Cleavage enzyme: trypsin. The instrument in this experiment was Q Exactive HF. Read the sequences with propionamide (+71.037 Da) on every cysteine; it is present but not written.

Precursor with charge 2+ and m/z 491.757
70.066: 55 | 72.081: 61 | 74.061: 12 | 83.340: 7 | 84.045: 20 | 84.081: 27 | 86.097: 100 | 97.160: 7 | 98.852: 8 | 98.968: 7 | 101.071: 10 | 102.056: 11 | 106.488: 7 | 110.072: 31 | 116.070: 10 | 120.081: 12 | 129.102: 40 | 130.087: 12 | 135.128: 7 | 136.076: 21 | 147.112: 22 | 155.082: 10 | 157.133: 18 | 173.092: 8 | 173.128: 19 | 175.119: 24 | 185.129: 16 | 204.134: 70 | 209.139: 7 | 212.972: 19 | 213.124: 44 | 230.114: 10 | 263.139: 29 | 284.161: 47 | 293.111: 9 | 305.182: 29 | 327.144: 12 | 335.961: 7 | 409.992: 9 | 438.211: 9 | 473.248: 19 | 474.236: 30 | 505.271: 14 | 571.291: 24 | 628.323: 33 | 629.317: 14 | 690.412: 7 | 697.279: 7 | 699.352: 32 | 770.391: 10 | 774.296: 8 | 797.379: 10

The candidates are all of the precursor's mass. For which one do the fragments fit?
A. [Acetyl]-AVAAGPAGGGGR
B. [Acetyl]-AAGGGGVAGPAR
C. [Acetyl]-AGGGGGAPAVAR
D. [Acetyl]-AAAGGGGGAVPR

Choose A, [Acetyl]-AVAAGPAGGGGR.

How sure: confident, 99%
Annotated peaks:
y1	175.119
y6	474.236
y7	571.291
y8	628.323
y9	699.352
y10	770.391
b2	213.124
b3	284.161
a2	185.129
immonium P	70.066
immonium V	72.081